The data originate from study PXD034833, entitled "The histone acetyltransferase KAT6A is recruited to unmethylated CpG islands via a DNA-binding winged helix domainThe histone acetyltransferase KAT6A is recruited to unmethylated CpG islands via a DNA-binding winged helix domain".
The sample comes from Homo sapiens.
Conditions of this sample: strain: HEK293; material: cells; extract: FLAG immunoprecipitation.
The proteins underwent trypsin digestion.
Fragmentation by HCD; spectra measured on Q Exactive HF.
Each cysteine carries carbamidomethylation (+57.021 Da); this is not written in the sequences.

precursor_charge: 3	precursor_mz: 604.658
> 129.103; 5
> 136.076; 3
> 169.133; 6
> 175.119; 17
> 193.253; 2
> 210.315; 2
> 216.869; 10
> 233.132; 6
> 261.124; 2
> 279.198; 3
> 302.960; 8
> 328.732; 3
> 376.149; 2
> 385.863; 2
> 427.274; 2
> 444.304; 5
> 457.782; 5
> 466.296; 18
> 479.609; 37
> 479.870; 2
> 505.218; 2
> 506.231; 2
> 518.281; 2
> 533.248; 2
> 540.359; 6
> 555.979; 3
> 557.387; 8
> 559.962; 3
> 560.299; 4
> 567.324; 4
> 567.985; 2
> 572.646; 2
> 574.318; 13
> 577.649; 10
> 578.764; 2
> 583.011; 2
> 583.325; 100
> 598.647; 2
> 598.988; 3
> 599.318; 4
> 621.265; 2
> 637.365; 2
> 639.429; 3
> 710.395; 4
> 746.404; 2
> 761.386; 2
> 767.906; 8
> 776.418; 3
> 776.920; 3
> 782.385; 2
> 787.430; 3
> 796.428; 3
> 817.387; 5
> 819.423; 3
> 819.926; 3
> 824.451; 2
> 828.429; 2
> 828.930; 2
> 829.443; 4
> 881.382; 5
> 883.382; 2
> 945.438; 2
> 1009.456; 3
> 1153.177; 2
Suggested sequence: M(ox)LDFRSDQFVIIRR
Reliability: confident
Close rivals: none
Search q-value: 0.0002
Source protein: Histone acetyltransferase KAT6A (KAT6A, Q92794)
Taxon: Homo sapiens
Order not fixed by the main ion series: M1-L2, F4-R5, S6-D7, I12-R13
Peak identities: 175.12 y1+, 233.13 a2+, 261.12 b2+, 279.20 y4++, 328.73 y5++, 376.15 b3+, 427.27 y3-NH3+, 444.30 y3+, 457.78 y7-NH3++, 466.30 y7++, 479.61 y11+++, 505.22 b8++, 540.36 y4-NH3+, 557.39 y4+, 567.32 y9++, 578.76 b9++, 583.33 p-CH4SO+++, 598.65 p-H2O+++, 598.99 p-NH3+++, 599.32 p-NH3+++ isotope, 639.43 y5-NH3+, 710.40 y11-NH3++, 767.91 y12-NH3++, 776.42 y12++, 776.92 y12++ isotope, 817.39 b7-CH4SO+, 819.42 b13++, 819.93 b13++ isotope, 824.45 y13-NH3++, 881.38 b7+, 945.44 b8-CH4SO+, 1009.46 b8+